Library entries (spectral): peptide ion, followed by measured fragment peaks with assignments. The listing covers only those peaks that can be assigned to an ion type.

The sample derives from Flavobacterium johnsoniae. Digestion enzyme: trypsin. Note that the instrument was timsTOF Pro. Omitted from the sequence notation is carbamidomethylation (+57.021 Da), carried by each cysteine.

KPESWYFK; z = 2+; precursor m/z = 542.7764
226.156[1] [b2]
294.178[4] [y2]
296.124[2] [internal PES-H2O]
314.134[1] [internal PES]
457.247[2] [y3]
533.771[1] [precursor-H2O²⁺]
610.290[2] [b5-H2O]
628.309[4] [b5]
643.322[5] [y4]
663.278[2] [internal PESWY]
730.355[8] [y5]
763.378[4] [a6]
773.348[4] [b6-H2O]
791.373[9] [b6]
810.342[2] [internal PESWYF]
859.395[7] [y6]
921.412[1] [b7-NH3]
938.434[9] [b7]
956.451[45] [y7]
1084.545[100] [precursor]
Est. probability: 99%

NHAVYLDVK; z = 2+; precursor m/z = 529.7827
235.078[18] [b2-NH3]
252.106[32] [b2]
277.156[12] [internal YL]
305.131[11] [b3-H2O]
306.117[10] [b3-NH3]
323.145[36] [b3]
344.182[6] [y3-NH3]
361.203[15] [y3]
405.180[12] [b4-NH3]
422.208[12] [b4]
463.756[18] [y8-H2O²⁺]
472.771[13] [y8²⁺]
474.288[17] [y4]
521.276[61] [precursor-NH3²⁺]
568.252[6] [b5-NH3]
585.283[16] [b5]
619.349[10] [y5-H2O]
637.355[18] [y5]
736.420[26] [y6]
796.365[12] [b7-NH3]
807.466[100] [y7]
813.389[24] [b7]
895.422[8] [b8-NH3]
Est. probability: 99%

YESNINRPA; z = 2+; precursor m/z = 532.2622
265.118[23] [a2]
293.114[8] [b2]
315.168[3] [internal SNI]
362.137[3] [b3-H2O]
380.140[4] [b3]
457.249[16] [y4]
477.167[5] [b4-NH3]
494.187[3] [b4]
523.256[6] [precursor-H2O²⁺]
570.341[13] [y5]
667.353[2] [y6-NH3]
684.370[24] [y6]
703.291[2] [b6-H2O]
771.408[100] [y7]
877.415[10] [b7]
900.454[27] [y8]
Est. probability: 99%